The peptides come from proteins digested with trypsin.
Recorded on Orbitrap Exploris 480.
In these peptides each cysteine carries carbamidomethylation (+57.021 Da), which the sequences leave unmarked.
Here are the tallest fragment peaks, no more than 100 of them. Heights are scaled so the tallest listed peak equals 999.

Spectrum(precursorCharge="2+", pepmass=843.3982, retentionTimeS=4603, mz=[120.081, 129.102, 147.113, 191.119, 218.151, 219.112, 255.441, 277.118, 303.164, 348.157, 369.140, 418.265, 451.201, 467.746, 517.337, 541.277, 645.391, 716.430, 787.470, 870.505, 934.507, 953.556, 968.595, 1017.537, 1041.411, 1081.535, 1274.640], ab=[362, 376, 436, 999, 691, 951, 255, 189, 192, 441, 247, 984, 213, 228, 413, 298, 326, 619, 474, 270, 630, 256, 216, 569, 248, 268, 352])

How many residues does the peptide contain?
Its length is 15 residues.

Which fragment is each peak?
| m/z | ion |
|---|---|
| 147.113 | y1 +K |
| 218.151 | y2 +A |
| 418.265 | y4 +SL |
| 517.337 | y5 +V |
| 645.391 | y6 +Q |
| 716.430 | y7 +A |
| 787.470 | y8 +A |
| 934.507 | y9 +M[+15.9949] |
| 467.746 | y9++ |
| 1081.535 | y10 +M[+15.9949] |
| 541.277 | y10++ |
| 219.112 | b2 +AF |
| 348.157 | b3 +E |
| 1041.411 | b9 |
| 129.102 | y1-H2O |
| 870.505 | y9-CH4SO |
| 1017.537 | y10-CH4SO |
| 1274.640 | y12-CH4SO |
| 191.119 | a2 |
| 277.118 | FE internal |
| 120.081 | imm F |

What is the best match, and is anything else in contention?
AFEEQM[+15.9949]M[+15.9949]AAQVSLAK
P(correct): 99%
Lower-ranked matches: n/a

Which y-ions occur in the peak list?
y1, y2, y4, y5, y6, y7, y8, y9 and y10.

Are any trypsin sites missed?
There are none.